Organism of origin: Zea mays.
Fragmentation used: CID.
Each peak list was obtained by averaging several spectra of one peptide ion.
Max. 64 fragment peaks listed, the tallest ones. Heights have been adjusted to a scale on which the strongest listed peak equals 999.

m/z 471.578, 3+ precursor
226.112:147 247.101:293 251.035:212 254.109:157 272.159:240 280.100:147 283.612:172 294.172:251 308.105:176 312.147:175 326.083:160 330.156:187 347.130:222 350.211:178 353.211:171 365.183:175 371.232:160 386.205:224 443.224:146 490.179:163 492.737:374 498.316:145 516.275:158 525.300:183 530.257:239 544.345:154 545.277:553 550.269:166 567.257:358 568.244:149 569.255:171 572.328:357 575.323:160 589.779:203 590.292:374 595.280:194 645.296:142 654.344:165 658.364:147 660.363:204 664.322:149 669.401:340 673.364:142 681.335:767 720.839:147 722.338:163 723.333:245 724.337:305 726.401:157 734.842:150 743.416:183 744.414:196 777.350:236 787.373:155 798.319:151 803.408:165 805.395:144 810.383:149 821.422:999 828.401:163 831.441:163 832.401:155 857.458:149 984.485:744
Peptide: LDTVYYIHNFK
Match probability: 99%
Other possibilities: none found
Mods: none; Elemental formula: C68H97N15O18; Theoretical neutral mass: 1411.7136 Da; Share of listed intensity explained: 25%; Cleavages seen: 6 of 10; Order not fixed by the main ion series: L1-T3, H8-N9, F10-K11
Peak identities: [(294.172, "y2"), (312.147, "b3-H2O"), (330.156, "b3"), (365.183, "int(IHN)"), (492.737, "y7^2"), (545.277, "y4"), (658.364, "y5"), (821.422, "y6"), (984.485, "y7")]